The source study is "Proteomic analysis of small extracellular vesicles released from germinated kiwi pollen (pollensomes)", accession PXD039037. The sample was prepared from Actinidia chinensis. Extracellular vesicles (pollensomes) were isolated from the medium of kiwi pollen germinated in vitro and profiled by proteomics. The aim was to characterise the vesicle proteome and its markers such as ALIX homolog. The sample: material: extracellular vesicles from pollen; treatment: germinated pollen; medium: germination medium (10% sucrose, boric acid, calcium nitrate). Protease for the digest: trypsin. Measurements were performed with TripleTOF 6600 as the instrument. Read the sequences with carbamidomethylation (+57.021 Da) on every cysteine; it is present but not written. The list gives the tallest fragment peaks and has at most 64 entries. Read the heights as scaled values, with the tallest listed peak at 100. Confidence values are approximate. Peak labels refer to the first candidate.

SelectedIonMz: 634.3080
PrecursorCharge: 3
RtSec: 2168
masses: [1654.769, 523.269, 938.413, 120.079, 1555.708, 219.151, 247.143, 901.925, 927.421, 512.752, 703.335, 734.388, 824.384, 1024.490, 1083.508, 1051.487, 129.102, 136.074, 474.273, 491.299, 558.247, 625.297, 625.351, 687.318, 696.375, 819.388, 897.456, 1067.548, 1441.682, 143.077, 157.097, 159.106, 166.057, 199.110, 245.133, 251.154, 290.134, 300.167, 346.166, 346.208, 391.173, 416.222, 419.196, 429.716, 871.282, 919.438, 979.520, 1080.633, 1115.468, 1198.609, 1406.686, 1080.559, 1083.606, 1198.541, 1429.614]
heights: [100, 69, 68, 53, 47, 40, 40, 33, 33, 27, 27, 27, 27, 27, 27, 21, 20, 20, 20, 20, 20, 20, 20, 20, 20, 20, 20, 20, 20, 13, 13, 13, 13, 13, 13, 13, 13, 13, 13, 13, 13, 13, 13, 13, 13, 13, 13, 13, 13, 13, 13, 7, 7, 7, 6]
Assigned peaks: 120.079 immonium F, 219.151 a2, 247.143 b2, 346.208 b3, 523.269 y4, 558.247 b5-NH3, 703.335 b6, 819.388 y13-NH3^2, 824.384 y6, 938.413 y7, 1051.487 y8, 1441.682 y11, 1555.708 y12, 1654.769 y13
Candidate peptides:
1. VFVNDQFLNWDPNHR (near certain)
Modifications: none
Elemental formula: C87H121N25O24
Precursor error: +0.3 ppm
Share of listed intensity explained: 45%
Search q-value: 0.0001
Observed mass: 1899.902 Da